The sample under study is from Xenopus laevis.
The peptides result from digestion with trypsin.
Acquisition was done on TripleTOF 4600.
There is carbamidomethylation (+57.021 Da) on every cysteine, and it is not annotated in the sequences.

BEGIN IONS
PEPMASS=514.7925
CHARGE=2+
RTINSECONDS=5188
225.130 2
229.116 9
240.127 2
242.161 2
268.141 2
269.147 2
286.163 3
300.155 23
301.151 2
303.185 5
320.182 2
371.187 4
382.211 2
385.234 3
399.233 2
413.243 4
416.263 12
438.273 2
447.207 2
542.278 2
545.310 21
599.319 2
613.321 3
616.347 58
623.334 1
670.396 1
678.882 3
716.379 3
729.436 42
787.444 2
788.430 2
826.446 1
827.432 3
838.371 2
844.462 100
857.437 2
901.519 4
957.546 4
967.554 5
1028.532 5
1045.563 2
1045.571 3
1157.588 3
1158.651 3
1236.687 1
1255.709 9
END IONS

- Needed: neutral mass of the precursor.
  The calculation (m/z − 1.00728) × 2 returns 1027.570 Da.

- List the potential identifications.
  ALDLAELQR - 99%

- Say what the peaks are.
  300.16 b3
303.19 y2
413.24 b4
416.26 y3
545.31 y4
599.32 y5-NH3
613.32 b6
616.35 y5
729.44 y6
826.45 y7-H2O
827.43 y7-NH3
844.46 y7
957.55 y8

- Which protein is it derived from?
  Transmembrane protein 214-A (tmem214-a, A0JMW6), residues 111 to 119 (shared; other genes: 2).